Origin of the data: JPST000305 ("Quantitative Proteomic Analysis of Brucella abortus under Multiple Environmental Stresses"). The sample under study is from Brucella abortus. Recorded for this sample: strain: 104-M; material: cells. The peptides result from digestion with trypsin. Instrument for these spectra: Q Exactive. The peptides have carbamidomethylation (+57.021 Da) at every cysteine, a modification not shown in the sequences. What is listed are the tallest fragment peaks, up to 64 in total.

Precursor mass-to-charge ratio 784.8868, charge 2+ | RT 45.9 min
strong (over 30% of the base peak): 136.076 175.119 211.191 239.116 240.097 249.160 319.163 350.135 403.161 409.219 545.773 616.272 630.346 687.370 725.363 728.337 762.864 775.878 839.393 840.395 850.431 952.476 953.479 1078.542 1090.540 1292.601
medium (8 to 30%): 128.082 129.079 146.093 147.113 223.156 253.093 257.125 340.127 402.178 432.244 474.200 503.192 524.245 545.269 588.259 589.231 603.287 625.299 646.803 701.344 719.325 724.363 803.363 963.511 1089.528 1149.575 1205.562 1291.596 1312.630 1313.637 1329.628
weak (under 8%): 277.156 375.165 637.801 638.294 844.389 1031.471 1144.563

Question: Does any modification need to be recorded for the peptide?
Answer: Nope.

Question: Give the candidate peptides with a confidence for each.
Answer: QQYADLYGPTIGDK
Match confidence: 0.99
Competing matches: none found

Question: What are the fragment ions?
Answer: 136.076 [imm(Y)] | 147.113 [y1] | 239.116 [b2-H2O] | 240.097 [b2-NH3] | 257.125 [b2] | 319.163 [y3] | 350.135 [internal YAD] | 402.178 [b3-H2O] | 403.161 [b3-NH3] | 432.244 [y4] | 474.200 [b4-NH3] | 589.231 [b5-NH3] | 630.346 [y6] | 687.370 [y7] | 719.325 [b6] | 775.878 [precursor-H2O^2] | 850.431 [y8] | 963.511 [y9] | 1078.542 [y10] | 1149.575 [y11] | 1312.630 [y12] | 1313.637 [y12 iso1]

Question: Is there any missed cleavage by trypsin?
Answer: No.

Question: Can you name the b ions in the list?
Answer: b2 and b6.